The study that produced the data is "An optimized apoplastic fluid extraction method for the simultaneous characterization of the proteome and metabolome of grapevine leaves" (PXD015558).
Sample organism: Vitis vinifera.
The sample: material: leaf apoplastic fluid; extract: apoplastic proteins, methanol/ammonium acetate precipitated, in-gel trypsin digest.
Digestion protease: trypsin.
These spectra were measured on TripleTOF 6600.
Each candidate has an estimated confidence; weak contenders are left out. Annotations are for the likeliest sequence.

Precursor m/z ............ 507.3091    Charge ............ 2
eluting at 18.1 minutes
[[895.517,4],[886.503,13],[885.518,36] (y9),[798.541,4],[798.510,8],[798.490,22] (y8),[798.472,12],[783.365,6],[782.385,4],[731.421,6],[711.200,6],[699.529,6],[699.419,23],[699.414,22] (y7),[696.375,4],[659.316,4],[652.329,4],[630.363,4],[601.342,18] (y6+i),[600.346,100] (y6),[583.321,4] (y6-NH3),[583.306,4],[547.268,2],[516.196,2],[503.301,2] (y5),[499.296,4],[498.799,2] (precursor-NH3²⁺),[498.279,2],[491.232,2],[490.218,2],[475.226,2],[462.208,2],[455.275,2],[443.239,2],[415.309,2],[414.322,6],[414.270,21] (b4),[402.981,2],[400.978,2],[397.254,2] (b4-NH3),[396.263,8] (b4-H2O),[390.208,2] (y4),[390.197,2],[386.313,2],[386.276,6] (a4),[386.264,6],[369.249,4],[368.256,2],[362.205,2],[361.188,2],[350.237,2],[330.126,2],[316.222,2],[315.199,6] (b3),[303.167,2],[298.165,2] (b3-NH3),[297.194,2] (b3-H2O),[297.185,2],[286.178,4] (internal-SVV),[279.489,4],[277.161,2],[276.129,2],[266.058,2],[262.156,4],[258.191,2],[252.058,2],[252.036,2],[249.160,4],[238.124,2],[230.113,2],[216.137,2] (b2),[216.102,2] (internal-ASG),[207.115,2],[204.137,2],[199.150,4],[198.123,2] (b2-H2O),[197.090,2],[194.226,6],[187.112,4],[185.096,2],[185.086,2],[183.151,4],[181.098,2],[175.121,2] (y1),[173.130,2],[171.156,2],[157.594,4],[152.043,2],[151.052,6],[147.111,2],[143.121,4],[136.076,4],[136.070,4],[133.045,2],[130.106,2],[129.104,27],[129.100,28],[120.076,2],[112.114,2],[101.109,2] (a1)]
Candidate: KSVVPIASGR
Assignment confidence: confident, 99%
Mods: none
Calculated mass: 1012.6029 Da
Mass error: +0.7 ppm
Share of listed intensity explained: 45%
Backbone bonds with an ion: 7 of 9
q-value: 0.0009
Observed mass: 1012.604 Da